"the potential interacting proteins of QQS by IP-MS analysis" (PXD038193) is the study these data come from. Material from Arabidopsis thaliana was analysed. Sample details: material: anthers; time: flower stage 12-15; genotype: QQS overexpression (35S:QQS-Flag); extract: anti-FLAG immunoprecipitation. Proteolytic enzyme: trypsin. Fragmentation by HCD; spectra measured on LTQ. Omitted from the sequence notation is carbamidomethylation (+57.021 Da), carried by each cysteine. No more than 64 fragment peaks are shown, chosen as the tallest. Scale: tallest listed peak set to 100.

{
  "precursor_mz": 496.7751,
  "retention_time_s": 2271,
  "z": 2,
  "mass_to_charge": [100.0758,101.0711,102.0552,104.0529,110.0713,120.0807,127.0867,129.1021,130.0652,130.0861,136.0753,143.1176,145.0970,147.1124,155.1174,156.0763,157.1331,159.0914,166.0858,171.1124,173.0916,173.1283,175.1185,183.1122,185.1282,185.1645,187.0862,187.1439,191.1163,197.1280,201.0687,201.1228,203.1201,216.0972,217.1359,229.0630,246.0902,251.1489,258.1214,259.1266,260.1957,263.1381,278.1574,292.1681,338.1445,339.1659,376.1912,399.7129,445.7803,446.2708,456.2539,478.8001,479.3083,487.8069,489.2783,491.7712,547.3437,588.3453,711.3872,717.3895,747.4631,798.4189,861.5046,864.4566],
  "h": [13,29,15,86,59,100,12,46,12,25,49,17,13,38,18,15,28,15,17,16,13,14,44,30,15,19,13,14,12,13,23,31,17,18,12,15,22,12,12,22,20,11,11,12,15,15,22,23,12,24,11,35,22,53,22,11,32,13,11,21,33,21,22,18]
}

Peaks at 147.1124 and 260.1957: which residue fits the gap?
Observed difference: 113.0833. Matching residue: leucine or isoleucine (L/I). Residue mass: 113.0841.

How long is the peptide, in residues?
Peptide length = 9 residues.

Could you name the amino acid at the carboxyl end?
The residue is lysine (K).

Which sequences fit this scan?
#1 MNSLSSLLK	98%

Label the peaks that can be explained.
104.0529 M immonium | 129.1021 y1-H2O | 130.0861 y1-NH3 | 147.1124 y1 | 229.0630 b2-NH3 | 246.0902 b2 | 260.1957 y2 | 547.3437 y5 | 747.4631 y7 | 861.5046 y8

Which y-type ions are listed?
y1, y2, y5, y7 and y8.

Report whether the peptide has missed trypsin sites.
Missed cleavages: none.

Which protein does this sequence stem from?
Quinolinate synthase, chloroplastic (QS, Q9FGS4), residues 645 to 653 (shared; other genes: 1).

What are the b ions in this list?
b2.